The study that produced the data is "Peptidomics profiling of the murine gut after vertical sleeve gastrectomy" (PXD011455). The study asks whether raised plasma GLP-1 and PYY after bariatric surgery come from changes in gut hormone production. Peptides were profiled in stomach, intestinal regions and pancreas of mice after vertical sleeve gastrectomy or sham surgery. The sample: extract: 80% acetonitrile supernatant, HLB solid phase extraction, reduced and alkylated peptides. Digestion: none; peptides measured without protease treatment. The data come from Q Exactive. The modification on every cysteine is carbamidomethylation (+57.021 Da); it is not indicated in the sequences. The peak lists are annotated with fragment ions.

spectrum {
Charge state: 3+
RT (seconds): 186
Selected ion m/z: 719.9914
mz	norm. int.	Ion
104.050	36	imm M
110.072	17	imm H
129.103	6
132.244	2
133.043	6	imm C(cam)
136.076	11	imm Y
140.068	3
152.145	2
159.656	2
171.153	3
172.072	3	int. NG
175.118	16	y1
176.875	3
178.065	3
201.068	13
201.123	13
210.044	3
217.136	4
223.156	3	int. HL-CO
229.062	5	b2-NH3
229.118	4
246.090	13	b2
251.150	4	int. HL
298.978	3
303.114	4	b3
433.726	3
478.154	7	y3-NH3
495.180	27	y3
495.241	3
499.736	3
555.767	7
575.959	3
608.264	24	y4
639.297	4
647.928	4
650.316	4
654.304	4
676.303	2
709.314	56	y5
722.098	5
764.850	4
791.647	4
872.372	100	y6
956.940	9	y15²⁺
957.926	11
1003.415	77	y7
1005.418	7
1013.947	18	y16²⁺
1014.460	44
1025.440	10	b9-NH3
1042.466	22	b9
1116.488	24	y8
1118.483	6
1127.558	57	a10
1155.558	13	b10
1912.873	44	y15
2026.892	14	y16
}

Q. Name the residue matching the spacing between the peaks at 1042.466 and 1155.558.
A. They sit 113.092 apart, and that matches leucine or isoleucine (L/I) (residue mass 113.084).

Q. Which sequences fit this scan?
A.
- MNGTCRKGHLMYTLCCR - 99%